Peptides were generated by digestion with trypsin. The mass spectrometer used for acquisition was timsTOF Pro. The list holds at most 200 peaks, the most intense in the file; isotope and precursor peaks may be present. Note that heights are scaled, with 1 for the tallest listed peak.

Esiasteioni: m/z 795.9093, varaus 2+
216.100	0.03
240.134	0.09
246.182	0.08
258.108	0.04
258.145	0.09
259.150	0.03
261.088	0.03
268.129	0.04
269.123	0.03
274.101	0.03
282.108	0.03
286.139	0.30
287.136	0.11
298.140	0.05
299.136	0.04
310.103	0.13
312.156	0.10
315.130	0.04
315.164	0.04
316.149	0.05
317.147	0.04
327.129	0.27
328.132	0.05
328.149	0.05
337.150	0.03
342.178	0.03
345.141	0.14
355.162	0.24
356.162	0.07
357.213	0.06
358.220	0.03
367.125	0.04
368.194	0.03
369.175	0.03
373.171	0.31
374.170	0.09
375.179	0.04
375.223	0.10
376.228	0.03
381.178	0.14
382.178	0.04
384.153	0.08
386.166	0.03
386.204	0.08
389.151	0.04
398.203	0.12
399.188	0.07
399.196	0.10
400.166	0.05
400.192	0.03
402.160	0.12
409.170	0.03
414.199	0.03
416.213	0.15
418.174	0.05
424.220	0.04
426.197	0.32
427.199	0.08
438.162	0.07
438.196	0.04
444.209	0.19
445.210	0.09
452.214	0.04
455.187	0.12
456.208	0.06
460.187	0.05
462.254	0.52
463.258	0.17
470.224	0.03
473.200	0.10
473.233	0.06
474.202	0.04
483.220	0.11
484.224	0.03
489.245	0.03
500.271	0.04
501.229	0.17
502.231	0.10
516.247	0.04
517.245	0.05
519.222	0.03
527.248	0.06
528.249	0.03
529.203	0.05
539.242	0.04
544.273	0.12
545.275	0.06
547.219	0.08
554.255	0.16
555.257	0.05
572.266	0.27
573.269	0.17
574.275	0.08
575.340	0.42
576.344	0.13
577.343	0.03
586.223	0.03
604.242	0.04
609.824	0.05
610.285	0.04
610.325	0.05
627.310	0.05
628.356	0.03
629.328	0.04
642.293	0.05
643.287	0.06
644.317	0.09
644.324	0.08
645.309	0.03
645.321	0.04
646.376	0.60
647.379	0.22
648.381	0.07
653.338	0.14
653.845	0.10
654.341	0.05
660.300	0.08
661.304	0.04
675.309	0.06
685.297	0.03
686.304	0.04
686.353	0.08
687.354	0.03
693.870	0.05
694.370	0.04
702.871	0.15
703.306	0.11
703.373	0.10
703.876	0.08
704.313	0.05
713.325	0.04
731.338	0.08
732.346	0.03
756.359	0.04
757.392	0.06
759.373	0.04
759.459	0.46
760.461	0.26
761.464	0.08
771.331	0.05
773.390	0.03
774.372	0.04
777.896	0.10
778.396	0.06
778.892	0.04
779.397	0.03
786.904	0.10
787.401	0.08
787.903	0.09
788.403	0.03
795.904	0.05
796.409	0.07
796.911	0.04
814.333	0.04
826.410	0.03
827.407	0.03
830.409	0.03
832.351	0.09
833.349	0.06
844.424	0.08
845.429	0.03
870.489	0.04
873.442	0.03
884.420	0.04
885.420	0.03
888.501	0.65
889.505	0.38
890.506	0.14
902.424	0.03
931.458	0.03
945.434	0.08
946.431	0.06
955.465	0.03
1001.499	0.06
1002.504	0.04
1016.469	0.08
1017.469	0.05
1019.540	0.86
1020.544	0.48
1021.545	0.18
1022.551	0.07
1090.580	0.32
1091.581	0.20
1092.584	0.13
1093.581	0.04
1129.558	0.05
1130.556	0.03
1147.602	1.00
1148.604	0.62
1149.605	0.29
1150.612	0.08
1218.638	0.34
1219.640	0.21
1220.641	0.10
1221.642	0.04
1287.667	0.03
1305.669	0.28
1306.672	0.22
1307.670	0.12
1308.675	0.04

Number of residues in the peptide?
The peptide has 16 residues.

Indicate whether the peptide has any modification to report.
None to report.

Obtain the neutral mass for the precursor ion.
Multiplying (m/z − 1.00728) by 2 gives a neutral mass of 1589.804 Da.

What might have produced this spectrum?
GEVSAGAMELALSEVK, probability 99%

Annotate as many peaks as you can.
246.182: y2, 258.145: a3, 259.150: a3 isotope, 261.088: internal ME, 268.129: b3-H2O, 286.139: b3, 287.136: internal SAGA, 298.140: internal EVS-H2O, 315.164: internal VSAG, 316.149: internal EVS, 355.162: b4-H2O, 356.162: b4-H2O isotope, 357.213: y3-H2O, 358.220: y3-H2O isotope, 373.171: b4, 374.170: b4 isotope, 375.223: y3, 376.228: y3 isotope, 389.151: internal GAME, 416.213: a5, 426.197: b5-H2O, 427.199: b5-H2O isotope, 444.209: b5, 445.210: internal AMEL, 462.254: y4, 463.258: y4 isotope, 473.233: a6, 483.220: b6-H2O, 484.224: b6-H2O isotope, 501.229: b6, 502.231: b6 isotope, 544.273: a7, 545.275: a7 isotope, 554.255: b7-H2O, 555.257: b7-H2O isotope, 572.266: b7, 573.269: b7 isotope, 574.275: b7 2nd isotope, 575.340: y5, 576.344: y5 isotope, 577.343: y5 2nd isotope, 609.824: y12²⁺, 610.325: y12²⁺ isotope, 646.376: y6, 647.379: y6 isotope, 648.381: y6 2nd isotope, 653.338: y13²⁺, 653.845: y13²⁺ isotope, 654.341: y13²⁺ 2nd isotope, 675.309: a8, 685.297: b8-H2O, 693.870: y14-H2O²⁺, 694.370: y14-H2O²⁺ isotope, 702.871: y14²⁺, 703.306: b8, 703.373: y14²⁺ isotope, 703.876: y14²⁺ 2nd isotope, 704.313: b8 isotope, 759.459: y7, 760.461: y7 isotope, 761.464: y7 2nd isotope, 786.904: parent-H2O²⁺, 787.401: parent-H2O²⁺ isotope, 787.903: parent-H2O²⁺ 2nd isotope, 788.403: parent-H2O²⁺ 3rd isotope, 795.904: parent²⁺, 796.409: parent²⁺ isotope, 796.911: parent²⁺ 2nd isotope, 814.333: b9-H2O, 832.351: b9, 833.349: b9 isotope, 870.489: y8-H2O, 888.501: y8, 889.505: y8 isotope, 890.506: y8 2nd isotope, 945.434: b10, 946.431: b10 isotope, 1016.469: b11, 1017.469: b11 isotope, 1019.540: y9, 1020.544: y9 isotope, 1021.545: y9 2nd isotope, 1022.551: y9 3rd isotope, 1090.580: y10, 1091.581: y10 isotope, 1092.584: y10 2nd isotope, 1093.581: y10 3rd isotope, 1129.558: b12, 1130.556: b12 isotope, 1147.602: y11, 1148.604: y11 isotope, 1149.605: y11 2nd isotope, 1150.612: y11 3rd isotope, 1218.638: y12, 1219.640: y12 isotope, 1220.641: y12 2nd isotope, 1221.642: y12 3rd isotope, 1287.667: y13-H2O, 1305.669: y13, 1306.672: y13 isotope, 1307.670: y13 2nd isotope, 1308.675: y13 3rd isotope

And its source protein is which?
DUF4925 domain-containing protein (F2Y61_14685, A0A5M5ZSM2), residues 141 to 156; the same sequence is also encoded elsewhere (other genes: 5).